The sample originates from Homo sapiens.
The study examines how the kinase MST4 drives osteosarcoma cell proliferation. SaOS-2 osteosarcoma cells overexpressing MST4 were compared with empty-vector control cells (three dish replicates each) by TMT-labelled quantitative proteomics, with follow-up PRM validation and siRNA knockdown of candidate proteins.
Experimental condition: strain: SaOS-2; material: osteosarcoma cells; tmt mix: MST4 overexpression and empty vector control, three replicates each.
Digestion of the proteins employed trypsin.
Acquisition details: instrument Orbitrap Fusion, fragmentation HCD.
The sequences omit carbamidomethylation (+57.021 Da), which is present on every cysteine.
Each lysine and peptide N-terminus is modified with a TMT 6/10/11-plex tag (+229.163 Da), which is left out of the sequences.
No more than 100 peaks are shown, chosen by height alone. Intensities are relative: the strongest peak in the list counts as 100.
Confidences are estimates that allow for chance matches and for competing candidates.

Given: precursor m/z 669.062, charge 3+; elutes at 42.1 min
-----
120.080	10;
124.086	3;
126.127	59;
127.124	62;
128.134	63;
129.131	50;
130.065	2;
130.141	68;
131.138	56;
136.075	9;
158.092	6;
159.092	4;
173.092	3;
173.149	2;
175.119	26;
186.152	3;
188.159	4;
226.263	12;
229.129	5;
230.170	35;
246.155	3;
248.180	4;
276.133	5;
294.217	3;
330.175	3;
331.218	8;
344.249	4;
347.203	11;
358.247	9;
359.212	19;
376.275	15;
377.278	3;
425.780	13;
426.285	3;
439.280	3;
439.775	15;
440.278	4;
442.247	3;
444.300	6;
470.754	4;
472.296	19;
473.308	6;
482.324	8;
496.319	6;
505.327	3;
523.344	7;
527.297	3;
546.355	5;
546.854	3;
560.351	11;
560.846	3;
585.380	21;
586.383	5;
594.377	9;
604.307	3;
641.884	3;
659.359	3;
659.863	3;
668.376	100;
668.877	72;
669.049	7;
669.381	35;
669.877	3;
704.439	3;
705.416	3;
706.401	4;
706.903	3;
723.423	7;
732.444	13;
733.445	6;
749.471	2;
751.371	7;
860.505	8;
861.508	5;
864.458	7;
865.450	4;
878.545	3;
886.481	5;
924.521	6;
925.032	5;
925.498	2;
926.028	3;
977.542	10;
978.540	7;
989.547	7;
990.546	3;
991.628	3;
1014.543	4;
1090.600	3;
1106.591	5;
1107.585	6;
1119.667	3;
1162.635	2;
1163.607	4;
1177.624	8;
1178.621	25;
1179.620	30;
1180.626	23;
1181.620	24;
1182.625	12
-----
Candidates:
  KQYIQYEAFK - 99%
PTMs: only the fixed ones
Matched intensity: 43%
Cleavages seen: 9 of 9
Organism: Homo sapiens
Precursor neutral mass: 2004.164 Da
Marked peaks: 120.080 (imm F), 126.127 (reporter ion), 127.124 (reporter ion), 128.134 (reporter ion), 129.131 (reporter ion), 130.141 (reporter ion), 131.138 (reporter ion), 136.075 (imm Y), 230.170 (tag ion), 294.217 (b1++), 358.247 (b2++), 376.275 (y1), 377.278 (y1 M+1), 439.775 (b3++), 440.278 (b3++ M+1), 496.319 (b4++), 523.344 (y2), 560.351 (b5++), 594.377 (y3), 641.884 (b6++), 705.416 (y4-H2O), 706.401 (b7++), 706.903 (b7++ M+1), 723.423 (y4), 878.545 (b3), 886.481 (y5), 991.628 (b4), 1014.543 (y6)